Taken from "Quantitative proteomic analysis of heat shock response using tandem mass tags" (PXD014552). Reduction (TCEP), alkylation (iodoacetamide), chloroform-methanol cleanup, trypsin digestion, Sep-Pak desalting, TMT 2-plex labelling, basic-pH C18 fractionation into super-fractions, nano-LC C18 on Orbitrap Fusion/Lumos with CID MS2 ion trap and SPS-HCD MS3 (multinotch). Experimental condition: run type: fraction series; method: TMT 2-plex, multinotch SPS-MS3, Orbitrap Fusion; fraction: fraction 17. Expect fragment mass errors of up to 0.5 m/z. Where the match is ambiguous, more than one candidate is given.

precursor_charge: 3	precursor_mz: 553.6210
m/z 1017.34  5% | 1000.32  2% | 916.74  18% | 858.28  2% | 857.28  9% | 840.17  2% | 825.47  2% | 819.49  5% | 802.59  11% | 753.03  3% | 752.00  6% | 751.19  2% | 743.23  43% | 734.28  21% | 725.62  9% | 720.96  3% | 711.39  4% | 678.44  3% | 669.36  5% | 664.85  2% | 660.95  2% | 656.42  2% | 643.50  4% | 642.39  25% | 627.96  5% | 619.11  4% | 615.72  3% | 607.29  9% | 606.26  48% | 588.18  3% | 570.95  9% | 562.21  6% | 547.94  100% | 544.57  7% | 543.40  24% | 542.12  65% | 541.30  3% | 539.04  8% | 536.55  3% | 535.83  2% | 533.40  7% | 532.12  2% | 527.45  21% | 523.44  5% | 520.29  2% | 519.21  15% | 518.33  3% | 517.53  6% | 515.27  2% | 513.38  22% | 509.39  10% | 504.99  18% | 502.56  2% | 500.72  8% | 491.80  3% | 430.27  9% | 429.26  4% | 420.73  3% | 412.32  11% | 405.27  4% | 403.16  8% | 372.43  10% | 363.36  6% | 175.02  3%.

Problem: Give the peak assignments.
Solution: 175.02 [y1 +R], 405.27 [y3 +TE], 519.21 [y4 +N], 606.26 [y5 +S], 743.23 [y6 +H], 372.43 [y6^2], 857.28 [y7 +N], 429.26 [y7^2], 1017.34 [y8 +C[+57.0215]], 509.39 [y8^2], 664.85 [y11^2 +VIV], 430.27 [b2 +[+229.1629]-TV], 543.40 [b3 +I], 642.39 [b4 +V], 802.59 [b5 +C[+57.0215]], 527.45 [b7^2 +NH], 570.95 [b8^2 +S], 627.96 [b9^2 +N], 678.44 [b10^2 +T], 412.32 [b2-18], 734.28 [b11-18^2 or b11-17^2], 547.94 [precursor-18^3], 520.29 [y4 13C], 544.57 [b3 13C], 607.29 [y5 13C], 643.50 [b4 13C], 858.28 [y7 13C]

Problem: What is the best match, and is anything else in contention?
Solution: [+229.1629]-TVIVC[+57.0215]NHSNTER, 0.99

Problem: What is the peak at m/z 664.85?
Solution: You are looking at y11^2 at m/z 664.85, which corresponds to the last 11 residues (VIVCNHSNTER), charge 2+.

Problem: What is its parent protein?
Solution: NGG1-interacting factor 3 (NIF3, P53081), residues 246 to 257.

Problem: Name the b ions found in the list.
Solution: b2, b3, b4, b5, b7, b8, b9 and b10.